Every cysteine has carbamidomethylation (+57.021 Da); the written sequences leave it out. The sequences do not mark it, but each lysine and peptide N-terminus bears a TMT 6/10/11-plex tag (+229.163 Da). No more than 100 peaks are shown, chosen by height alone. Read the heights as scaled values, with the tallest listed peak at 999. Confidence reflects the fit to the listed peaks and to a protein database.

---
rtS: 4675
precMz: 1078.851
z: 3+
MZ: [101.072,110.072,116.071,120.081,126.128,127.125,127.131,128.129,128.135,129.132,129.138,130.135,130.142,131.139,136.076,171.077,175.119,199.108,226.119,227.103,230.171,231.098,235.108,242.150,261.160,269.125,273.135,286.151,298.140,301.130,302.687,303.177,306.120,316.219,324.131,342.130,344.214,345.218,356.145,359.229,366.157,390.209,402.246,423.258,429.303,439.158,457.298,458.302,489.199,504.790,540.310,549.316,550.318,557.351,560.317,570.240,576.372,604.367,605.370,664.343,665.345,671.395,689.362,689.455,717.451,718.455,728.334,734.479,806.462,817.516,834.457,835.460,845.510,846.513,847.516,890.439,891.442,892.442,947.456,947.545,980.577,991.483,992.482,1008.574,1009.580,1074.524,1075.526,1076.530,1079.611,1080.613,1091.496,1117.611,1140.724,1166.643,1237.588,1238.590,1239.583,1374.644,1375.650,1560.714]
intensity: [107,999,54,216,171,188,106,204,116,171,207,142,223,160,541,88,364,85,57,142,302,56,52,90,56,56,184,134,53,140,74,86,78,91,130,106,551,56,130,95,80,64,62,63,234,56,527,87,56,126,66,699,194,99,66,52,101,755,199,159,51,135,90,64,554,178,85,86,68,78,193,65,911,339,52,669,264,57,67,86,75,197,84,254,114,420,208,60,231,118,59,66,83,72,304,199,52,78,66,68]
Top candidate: NIFLQYASTEVDGEHYM(ox)TPEDFVQR
P(correct): 0.99
Mods: oxidation on M17 | Formula: C141[13C]4H213N34[15N]O47S | Matched intensity: 85% | Backbone bonds with an ion: 14 of 24 | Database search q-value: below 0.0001 | Organism: Mus musculus | Observed mass: 3233.531 Da
Identified fragments:
101.07,immonium Q
110.07,immonium H
120.08,immonium F
126.13,reporter
127.13,reporter
127.13,reporter
128.13,reporter
128.14,reporter
129.13,reporter
129.14,reporter
130.14,reporter
130.14,reporter
131.14,reporter
136.08,immonium Y
175.12,y(1)
199.11,internal-TP
227.10,internal-PE
230.17,whole tag
231.10,internal-TE
235.11,internal-YA
242.15,internal-LQ
261.16,internal-IF
273.14,internal-HY-28
286.15,y(2)-17
301.13,internal-HY
303.18,y(2)
306.12,internal-GEH-18
316.22,a(1)
324.13,internal-GEH
342.13,internal-PED
344.21,b(1)
345.22,b(1) 13C
402.25,y(3)
429.30,a(2)
439.16,internal-DGEH
457.30,b(2)
458.30,b(2) 13C
489.20,internal-PEDF
549.32,y(4)
550.32,y(4) 13C
576.37,a(3)
604.37,b(3)
605.37,b(3) 13C
664.34,y(5)
665.35,y(5) 13C
689.46,a(4)
717.45,b(4)
718.46,b(4) 13C
817.52,a(5)
845.51,b(5)
846.51,b(5) 13C
847.52,b(5) 13C2
890.44,y(7)
891.44,y(7) 13C
892.44,y(7) 13C2
980.58,a(6)
991.48,y(8)
992.48,y(8) 13C
1008.57,b(6)
1009.58,b(6) 13C
1074.52,y(9)-64
1075.53,y(9)-64 13C
1076.53,y(9)-64 13C2
1166.64,b(8)
1237.59,y(10)-64
1238.59,y(10)-64 13C
1239.58,y(10)-64 13C2
1374.64,y(11)-64
1375.65,y(11)-64 13C
1560.71,y(13)-64

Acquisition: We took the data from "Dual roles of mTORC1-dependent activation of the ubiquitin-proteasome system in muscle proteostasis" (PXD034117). The sample was prepared from Mus musculus. Experimental condition: material: skeletal muscle. Protease for the digest: trypsin. Instrument of acquisition: Q Exactive HF.